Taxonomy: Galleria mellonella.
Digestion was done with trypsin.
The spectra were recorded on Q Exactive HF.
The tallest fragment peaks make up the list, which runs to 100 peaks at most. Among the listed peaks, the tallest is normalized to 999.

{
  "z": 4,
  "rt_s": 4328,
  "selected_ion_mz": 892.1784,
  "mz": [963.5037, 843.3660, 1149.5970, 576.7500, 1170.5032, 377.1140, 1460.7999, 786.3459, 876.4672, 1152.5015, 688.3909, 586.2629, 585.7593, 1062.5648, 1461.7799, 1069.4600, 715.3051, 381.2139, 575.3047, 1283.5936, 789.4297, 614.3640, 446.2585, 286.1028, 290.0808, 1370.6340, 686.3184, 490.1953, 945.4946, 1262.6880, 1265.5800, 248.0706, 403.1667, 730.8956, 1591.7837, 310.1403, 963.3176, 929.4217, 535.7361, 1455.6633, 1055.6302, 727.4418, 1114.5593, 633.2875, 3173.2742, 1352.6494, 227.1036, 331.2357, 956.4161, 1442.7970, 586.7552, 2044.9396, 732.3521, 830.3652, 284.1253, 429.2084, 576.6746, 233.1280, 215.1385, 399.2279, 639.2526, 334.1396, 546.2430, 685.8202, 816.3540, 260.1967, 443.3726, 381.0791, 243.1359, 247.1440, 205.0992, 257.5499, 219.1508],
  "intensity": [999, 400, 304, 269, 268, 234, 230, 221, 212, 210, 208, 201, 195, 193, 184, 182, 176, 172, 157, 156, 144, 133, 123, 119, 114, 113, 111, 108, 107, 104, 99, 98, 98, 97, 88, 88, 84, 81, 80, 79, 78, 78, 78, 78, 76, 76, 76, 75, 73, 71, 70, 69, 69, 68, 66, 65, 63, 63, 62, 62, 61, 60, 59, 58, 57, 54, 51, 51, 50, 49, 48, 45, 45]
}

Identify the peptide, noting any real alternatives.
GVEHYEAGPETISC(+57.02)EIFGEPTLSVSSTLEDALK [0.99]

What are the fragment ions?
{"205.0992": "int(FG)", "215.1385": "int(TI)", "227.1036": "int(PE)", "243.1359": "int(EI)", "248.0706": "int(SC(+57.02))", "260.1967": "y2", "284.1253": "int(GPE)", "290.0808": "int(C(+57.02)E)", "331.2357": "y3", "334.1396": "int(FGE)", "377.1140": "int(SC(+57.02)E)", "399.2279": "int(PTLS)", "403.1667": "int(C(+57.02)EI)", "446.2585": "y4", "490.1953": "int(ISC(+57.02)E)", "575.3047": "y5", "576.7500": "b11-H2O++", "585.7593": "b11++", "586.2629": "b5", "633.2875": "b12-H2O++", "685.8202": "b13++", "688.3909": "y6", "715.3051": "b6", "730.8956": "y14++", "786.3459": "b7", "789.4297": "y7", "830.3652": "b15++", "843.3660": "b8", "876.4672": "y8", "945.4946": "y9-H2O", "963.5037": "y9", "1062.5648": "y10", "1069.4600": "b10", "1149.5970": "y11", "1152.5015": "b21++", "1170.5032": "b11", "1262.6880": "y12", "1265.5800": "b12-H2O", "1283.5936": "b12", "1370.6340": "b13", "1442.7970": "y14-H2O", "1460.7999": "y14"}

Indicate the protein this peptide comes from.
Juvenile hormone-binding protein (LOC113509668, A0A6J1W7X0), residues 158 to 190 (shared; other genes: 1).

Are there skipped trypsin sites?
The peptide contains none.